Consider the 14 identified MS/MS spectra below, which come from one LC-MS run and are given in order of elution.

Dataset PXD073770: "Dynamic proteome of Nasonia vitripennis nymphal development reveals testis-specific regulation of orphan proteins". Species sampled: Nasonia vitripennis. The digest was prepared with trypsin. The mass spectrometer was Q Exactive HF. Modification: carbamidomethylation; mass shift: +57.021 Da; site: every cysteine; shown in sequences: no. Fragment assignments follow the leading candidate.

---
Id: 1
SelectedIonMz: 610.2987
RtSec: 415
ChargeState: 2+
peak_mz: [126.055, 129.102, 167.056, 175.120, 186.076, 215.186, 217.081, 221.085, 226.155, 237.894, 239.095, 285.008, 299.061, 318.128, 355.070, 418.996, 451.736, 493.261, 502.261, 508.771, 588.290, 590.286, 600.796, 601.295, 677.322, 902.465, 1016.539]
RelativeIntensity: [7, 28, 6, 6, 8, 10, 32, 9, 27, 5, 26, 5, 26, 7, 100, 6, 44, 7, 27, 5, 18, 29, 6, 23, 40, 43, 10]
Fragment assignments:
y1 +R	175.120
y6	590.286
y7 +S	677.322
y9 +PK	902.465
y9(2+)	451.736
y10(2+) +T	502.261
b2 +SE	217.081
b3 +T	318.128
y10-H2O(2+)	493.261
precursor-H2O(2+)	601.295
int PK	226.155
Call: SETPKSPSGSSR
Estimated confidence: 0.90
Competing matches: -

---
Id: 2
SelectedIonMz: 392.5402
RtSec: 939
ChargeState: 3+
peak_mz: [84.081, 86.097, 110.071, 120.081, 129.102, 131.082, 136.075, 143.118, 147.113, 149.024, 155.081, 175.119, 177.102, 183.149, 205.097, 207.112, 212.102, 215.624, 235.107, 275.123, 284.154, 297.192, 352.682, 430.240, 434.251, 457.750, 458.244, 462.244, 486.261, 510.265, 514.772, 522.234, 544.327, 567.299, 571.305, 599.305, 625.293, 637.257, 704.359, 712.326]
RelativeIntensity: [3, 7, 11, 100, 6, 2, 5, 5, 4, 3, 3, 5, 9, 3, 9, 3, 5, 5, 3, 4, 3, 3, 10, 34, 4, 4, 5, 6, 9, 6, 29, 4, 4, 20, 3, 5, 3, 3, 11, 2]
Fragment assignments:
y1 +R	175.119
y4 +PTG	430.240
y4(2+)	215.624
y5 +H	567.299
y5(2+)	284.154
y6 +H	704.359
y6(2+)	352.682
y8(2+) +PI	457.750
y9(2+) +G	486.261
y10(2+) +G	514.772
b2 +FG	205.097
y4-NH3(2+)	207.112
a2	177.102
int GP	155.081
int GGP	212.102
int HH	275.123
imm L/I	86.097
imm H	110.071
imm F	120.081
Call: FGGPIHHPTGR
Estimated confidence: 0.99
Competing matches: -

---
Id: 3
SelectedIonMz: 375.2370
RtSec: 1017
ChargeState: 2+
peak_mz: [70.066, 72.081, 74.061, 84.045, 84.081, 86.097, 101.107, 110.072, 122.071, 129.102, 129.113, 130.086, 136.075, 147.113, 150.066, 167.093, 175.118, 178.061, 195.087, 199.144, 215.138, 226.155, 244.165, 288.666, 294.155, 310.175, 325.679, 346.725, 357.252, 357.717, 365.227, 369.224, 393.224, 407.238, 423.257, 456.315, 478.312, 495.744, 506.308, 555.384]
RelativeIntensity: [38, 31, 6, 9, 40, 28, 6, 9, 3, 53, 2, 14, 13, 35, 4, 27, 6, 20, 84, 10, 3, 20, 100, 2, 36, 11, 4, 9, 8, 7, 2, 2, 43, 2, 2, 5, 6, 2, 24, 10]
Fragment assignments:
y1 +K	147.113
y2 +P	244.165
y3 +I	357.252
y4 +V	456.315
y5 +V	555.384
y6(2+) +H	346.725
b2 +GH	195.087
b3 +V	294.155
b4 +V	393.224
b5 +I	506.308
y1-H2O	129.102
y1-NH3	130.086
y2-H2O	226.155
a2	167.093
a4	365.227
a5	478.312
int VV	199.144
imm P	70.066
imm V	72.081
imm K-NH3	84.081
imm L/I	86.097
imm K	101.107
imm H	110.072
Call: GHVVIPK
Estimated confidence: 0.99
Competing matches: -

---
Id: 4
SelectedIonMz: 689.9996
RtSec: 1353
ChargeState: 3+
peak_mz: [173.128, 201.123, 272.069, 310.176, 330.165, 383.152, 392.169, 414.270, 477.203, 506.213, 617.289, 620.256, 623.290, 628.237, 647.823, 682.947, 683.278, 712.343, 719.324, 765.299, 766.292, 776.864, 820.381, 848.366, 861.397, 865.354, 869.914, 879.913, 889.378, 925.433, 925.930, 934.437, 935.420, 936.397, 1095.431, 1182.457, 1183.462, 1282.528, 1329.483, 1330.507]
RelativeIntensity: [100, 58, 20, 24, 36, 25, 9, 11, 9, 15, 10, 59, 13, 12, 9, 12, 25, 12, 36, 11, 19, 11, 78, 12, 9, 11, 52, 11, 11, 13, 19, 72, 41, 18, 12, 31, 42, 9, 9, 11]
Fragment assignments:
y2 +YK	310.176
y10(2+)	647.823
y11(2+) +E	712.343
y12(2+) +E	776.864
y13(2+) +S	820.381
y14(2+) +V	869.914
y15(2+) +E	934.437
y15(3+)	623.290
b2 +SL	201.123
b3 +E	330.165
b15(2+)	879.913
y14-NH3(2+)	861.397
y15-H2O(2+)	925.433
y15-NH3(2+)	925.930
a2	173.128
Call: SLEVSEEKANQREEEYK
Estimated confidence: 0.90
Competing matches: -
Another precursor seems to contribute: QCVEEHVSCSEVNNCGR (3+), giving y3 392.169, y4 506.213, y5 620.256, y6 719.324, y7 848.366, y9 1095.431, y10 1182.457

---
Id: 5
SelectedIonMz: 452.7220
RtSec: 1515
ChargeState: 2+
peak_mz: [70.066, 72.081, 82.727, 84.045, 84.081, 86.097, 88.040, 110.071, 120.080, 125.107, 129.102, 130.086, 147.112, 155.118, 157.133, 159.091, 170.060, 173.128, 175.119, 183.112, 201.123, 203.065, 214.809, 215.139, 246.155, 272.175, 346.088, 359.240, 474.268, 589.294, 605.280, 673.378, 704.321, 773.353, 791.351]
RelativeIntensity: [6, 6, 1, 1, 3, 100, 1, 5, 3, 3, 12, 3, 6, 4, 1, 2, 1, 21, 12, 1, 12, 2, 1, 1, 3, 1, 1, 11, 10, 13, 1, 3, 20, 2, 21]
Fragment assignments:
y1 +R	175.119
y2 +A	246.155
y3 +I	359.240
y4 +D	474.268
y5 +D	589.294
y6 +D	704.321
y7 +S	791.351
b2 +LS	201.123
b2-H2O	183.112
a2	173.128
int SD	203.065
int DDD	346.088
imm L/I	86.097
imm D	88.040
Call: LSDDDIAR
Estimated confidence: 0.99
Competing matches: -

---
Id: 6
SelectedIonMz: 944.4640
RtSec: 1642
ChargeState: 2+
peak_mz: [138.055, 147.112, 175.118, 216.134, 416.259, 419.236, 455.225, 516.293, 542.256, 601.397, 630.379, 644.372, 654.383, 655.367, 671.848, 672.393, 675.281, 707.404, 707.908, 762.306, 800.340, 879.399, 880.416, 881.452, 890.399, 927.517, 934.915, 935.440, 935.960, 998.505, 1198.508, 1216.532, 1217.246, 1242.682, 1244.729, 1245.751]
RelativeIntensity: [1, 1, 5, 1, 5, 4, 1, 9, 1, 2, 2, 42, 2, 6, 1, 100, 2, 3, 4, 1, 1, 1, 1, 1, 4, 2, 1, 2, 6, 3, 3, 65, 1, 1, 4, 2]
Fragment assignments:
y1 +R	175.118
y3 +PF	419.236
y5 +PR	672.393
y8 +PND	998.505
y11(2+) +ESK	671.848
b6	675.281
b7 +S	762.306
b8 +K	890.399
b11 +PND	1216.532
y5-NH3	655.367
b10-H2O(2+)	542.256
b11-H2O	1198.508
precursor-H2O(2+)	935.440
precursor-NH3(2+)	935.960
int SK	216.134
int KPND	455.225
Call: SSIEEESKPNDPRPFR
Estimated confidence: 0.90
Competing matches: -

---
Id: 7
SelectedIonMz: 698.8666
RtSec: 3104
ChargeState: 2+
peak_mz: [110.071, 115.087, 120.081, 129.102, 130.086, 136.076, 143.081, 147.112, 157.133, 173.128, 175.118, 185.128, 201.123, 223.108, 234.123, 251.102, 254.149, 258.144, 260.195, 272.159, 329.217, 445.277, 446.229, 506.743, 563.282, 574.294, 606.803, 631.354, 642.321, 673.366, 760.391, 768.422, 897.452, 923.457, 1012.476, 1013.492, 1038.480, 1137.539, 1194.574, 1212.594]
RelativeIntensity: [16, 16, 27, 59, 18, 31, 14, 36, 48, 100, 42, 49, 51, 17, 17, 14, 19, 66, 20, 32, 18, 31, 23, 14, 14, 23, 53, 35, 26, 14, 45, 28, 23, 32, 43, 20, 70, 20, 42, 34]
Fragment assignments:
y1 +K	147.112
y2 +L	260.195
y4 +GQ	445.277
y5 +W	631.354
y6 +H	768.422
y7 +E	897.452
y8 +D	1012.476
y8(2+)	506.743
y9(2+) +L	563.282
y10 +S	1212.594
y10(2+)	606.803
y11(2+) +A	642.321
b2 +LA	185.128
b3 +S	272.159
b10	1137.539
y1-H2O	129.102
y1-NH3	130.086
y10-H2O	1194.574
b3-H2O	254.149
a2	157.133
int SL-CO	173.128
int SL	201.123
imm H	110.071
Call: LASLDEHWGQLK
Estimated confidence: 0.99
Competing matches: -

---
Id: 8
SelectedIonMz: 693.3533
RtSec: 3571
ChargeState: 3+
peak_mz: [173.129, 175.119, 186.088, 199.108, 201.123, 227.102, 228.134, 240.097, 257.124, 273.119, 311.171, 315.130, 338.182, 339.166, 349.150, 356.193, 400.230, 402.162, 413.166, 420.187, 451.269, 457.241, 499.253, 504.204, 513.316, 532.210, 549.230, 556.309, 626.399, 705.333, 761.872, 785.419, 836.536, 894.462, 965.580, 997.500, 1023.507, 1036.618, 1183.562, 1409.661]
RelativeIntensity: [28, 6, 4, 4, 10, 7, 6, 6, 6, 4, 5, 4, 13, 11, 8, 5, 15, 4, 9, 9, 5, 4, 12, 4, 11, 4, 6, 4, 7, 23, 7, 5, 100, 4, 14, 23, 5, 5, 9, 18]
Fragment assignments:
y6	785.419
y8 +PD	997.500
y8(2+)	499.253
y10 +GE	1183.562
y12 +PE	1409.661
y12(2+)	705.333
y13(2+) +L	761.872
b2 +TV	201.123
b4 +QQ	457.241
b5 +V	556.309
b3-H2O	311.171
a2	173.129
int VQQ	356.193
int PEGE	413.166
Call: TVQQVLPEGEPDEFSFKK
Estimated confidence: 0.90
Competing matches: -
Another precursor seems to contribute: FSNAEPIILPQR (2+), giving y1 175.119, b3 349.150, y3 400.230, b4 420.187, y4 513.316, b5 549.230, y5 626.399, y7 836.536, y8 965.580, y9 1036.618

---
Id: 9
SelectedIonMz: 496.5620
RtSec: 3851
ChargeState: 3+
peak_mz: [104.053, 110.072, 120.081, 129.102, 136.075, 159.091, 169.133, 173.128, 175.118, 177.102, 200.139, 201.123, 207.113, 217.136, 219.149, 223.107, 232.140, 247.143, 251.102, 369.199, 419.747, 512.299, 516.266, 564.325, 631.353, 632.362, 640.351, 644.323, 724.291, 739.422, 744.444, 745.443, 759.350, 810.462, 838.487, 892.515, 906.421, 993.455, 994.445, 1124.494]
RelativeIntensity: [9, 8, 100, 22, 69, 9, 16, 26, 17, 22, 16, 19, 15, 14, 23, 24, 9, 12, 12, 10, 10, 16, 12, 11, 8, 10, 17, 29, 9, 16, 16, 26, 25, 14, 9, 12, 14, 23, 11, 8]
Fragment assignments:
y1 +R	175.118
y2 +G	232.140
y3 +H	369.199
y4 +F	516.266
y6 +GA	644.323
y7 +D	759.350
y8 +F	906.421
y9 +S	993.455
y10 +M	1124.494
b2 +YS	251.102
a2	223.107
int SI-CO	173.128
int SI	201.123
imm M	104.053
imm H	110.072
imm F	120.081
imm Y	136.075
Call: YSIMSFDGAFHGR
Estimated confidence: 0.99
Competing matches: -

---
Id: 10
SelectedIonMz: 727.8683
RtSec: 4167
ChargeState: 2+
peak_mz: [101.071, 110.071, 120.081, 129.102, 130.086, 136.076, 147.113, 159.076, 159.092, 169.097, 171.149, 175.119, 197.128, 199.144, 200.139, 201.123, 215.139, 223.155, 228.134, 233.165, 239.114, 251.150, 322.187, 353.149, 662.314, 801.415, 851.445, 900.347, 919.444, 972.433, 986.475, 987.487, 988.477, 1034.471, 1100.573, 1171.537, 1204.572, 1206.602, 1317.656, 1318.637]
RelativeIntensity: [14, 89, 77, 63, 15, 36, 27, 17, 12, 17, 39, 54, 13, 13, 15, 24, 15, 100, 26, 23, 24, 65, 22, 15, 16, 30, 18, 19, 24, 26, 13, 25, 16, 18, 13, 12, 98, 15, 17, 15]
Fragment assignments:
y1 +R	175.119
y7	919.444
y8 +D	1034.471
y10 +GI	1204.572
y11 +I	1317.656
b2 +HI	251.150
a2	223.155
imm H	110.071
imm F	120.081
imm W	159.092
Call: HIGIDAWFNPER
Estimated confidence: 0.90
Competing matches: -

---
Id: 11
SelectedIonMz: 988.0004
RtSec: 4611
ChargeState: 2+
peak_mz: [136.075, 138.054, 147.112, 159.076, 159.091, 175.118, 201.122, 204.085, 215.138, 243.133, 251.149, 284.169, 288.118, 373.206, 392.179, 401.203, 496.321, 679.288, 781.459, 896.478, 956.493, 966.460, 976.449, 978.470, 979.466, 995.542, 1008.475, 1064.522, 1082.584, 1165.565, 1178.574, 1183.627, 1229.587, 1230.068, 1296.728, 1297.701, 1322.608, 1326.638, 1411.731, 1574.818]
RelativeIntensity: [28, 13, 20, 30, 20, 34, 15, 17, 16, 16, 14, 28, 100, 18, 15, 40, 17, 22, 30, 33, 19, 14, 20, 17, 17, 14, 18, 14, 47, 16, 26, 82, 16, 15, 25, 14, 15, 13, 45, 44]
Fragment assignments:
y1 +K	147.112
y2 +H	284.169
y4 +VI	496.321
y7 +GLD	781.459
y8 +D	896.478
y9 +V	995.542
y10 +S	1082.584
y11 +T	1183.627
y12 +I	1296.728
y13 +D	1411.731
y14 +Y	1574.818
b2 +SA	159.076
b3 +E	288.118
b4 +I	401.203
b6 +YD	679.288
a4	373.206
int IT	215.138
int EI	243.133
int IH	251.149
int IYD	392.179
imm Y	136.075
Call: SAEIYDITSVDGLDVIHK
Estimated confidence: 0.99
Competing matches: -

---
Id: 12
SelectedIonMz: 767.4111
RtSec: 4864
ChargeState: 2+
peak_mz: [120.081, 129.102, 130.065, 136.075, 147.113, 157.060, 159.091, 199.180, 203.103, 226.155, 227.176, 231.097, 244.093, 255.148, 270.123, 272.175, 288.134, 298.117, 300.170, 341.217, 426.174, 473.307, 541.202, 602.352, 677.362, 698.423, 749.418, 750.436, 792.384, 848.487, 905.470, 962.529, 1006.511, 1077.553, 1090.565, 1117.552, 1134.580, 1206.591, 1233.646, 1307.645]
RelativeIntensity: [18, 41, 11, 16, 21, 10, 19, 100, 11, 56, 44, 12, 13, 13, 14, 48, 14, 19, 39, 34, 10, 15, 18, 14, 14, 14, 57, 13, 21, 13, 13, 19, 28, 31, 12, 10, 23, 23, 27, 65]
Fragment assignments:
y1 +K	147.113
y4 +NLV	473.307
y5 +E	602.352
y6 +F	749.418
y7 +V	848.487
y8 +N	962.529
y9 +D	1077.553
y10 +E	1206.591
y11 +T	1307.645
b2 +IL	227.176
y1-H2O	129.102
a2	199.180
int TE-CO	203.103
int TE	231.097
int EN	244.093
imm F	120.081
Call: ILTEDNVFENLVK
Estimated confidence: 0.99
Competing matches: -

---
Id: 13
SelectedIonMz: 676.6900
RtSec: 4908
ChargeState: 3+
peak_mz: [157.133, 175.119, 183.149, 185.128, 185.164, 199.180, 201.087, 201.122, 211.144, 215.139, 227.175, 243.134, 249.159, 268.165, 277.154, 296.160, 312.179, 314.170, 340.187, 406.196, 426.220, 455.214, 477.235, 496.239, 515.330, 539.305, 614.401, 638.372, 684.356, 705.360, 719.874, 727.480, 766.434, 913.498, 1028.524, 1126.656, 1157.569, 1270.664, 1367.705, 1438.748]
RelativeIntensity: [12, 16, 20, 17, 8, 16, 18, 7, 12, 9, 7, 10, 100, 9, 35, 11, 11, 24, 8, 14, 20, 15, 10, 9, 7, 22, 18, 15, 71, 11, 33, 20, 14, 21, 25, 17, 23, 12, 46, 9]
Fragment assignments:
y1 +R	175.119
y2 +H	312.179
y3 +N	426.220
y4 +L	539.305
y5 +V	638.372
y6 +Q	766.434
y7 +F	913.498
y8 +D	1028.524
y9 +E	1157.569
y10 +L	1270.664
y11 +P	1367.705
y11(2+)	684.356
y12 +A	1438.748
y12(2+)	719.874
b2 +YL	277.154
b3 +E	406.196
b4 +A	477.235
a2	249.159
int AI-CO	157.133
int PL-CO	183.149
int AI	185.128
int EA	201.087
int PL	211.144
int LE-CO	215.139
int LE	243.134
int LEA-H2O	296.160
int LEA	314.170
int PLE	340.187
int PLED	455.214
Call: YLEAIAPLEDFQVLNHR
Estimated confidence: 0.99
Competing matches: -
Another precursor seems to contribute: LLDNGLIVVGLAR (2+), giving b2 227.175, y5 515.330, y6 614.401, y7 727.480, y11 1126.656

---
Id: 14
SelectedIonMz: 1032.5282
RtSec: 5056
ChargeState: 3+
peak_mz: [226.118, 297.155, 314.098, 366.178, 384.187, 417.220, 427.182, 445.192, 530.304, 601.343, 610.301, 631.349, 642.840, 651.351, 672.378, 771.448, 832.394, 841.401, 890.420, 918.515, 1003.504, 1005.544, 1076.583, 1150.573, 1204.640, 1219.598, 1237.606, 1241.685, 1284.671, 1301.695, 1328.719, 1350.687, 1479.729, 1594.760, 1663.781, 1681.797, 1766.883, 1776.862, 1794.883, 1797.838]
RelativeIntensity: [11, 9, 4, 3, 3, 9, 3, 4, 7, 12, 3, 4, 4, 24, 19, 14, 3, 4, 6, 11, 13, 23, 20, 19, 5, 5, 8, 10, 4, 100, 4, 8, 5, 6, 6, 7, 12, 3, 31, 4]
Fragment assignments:
y3 +NQR	417.220
y4 +L	530.304
y5 +A	601.343
y6 +A	672.378
y7 +V	771.448
y8 +F	918.515
y9 +S	1005.544
y10 +A	1076.583
y11 +Q	1204.640
y12 +P	1301.695
y12(2+)	651.351
b8	890.420
b9 +L	1003.504
b10 +F	1150.573
b11 +S	1237.606
b12 +L	1350.687
b13 +E	1479.729
b14 +D	1594.760
b15 +S	1681.797
b15(2+)	841.401
b16 +L	1794.883
y12-NH3	1284.671
y12-NH3(2+)	642.840
b11-H2O	1219.598
b11-H2O(2+)	610.301
b15-H2O	1663.781
b15-H2O(2+)	832.394
b16-H2O	1776.862
a16	1766.883
int PQ	226.118
int PQA	297.155
int PQAS	384.187
int SLED	445.192
Call: STTVTRDELFSLEDSLPQASFVAALNQR
Estimated confidence: 0.99
Competing matches: -